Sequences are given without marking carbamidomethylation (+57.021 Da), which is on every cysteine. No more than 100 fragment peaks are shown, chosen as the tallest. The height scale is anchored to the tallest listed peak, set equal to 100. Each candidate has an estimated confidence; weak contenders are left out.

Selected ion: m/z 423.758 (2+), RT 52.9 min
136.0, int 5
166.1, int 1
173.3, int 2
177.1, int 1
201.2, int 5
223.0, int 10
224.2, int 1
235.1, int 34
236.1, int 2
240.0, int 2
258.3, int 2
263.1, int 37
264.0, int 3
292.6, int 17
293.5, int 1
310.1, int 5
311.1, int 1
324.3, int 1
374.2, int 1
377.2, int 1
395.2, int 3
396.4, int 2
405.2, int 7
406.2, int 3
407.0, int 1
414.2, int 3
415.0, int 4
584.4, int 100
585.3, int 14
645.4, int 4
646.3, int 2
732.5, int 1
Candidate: VYPIAVGK
ID confidence: 0.70
Observed mass: 845.501 Da
Peak annotations:
584.4 y6
263.1 b2
235.1 a2
292.6 y6^2
585.3 y6 13C
136.0 Y immonium
415.0 p-18^2

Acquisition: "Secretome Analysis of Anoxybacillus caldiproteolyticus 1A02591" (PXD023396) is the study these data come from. The sample derives from Thermaerobacillus caldiproteolyticus. Recorded for this sample: strain: 1A02591; material: culture supernatant (secretome); medium: casein medium (0.3% casein, 0.2% yeast extract, artificial seawater, pH 7.5); time: 12 h growth at 55°C; extract: TCA/acetone precipitated proteins, trypsin digest; genome: JAEILW000000000. The digestion used trypsin. Spectra from LTQ Orbitrap Elite, fragmentation method CID. The fragment scans are low resolution (about ±0.5 m/z).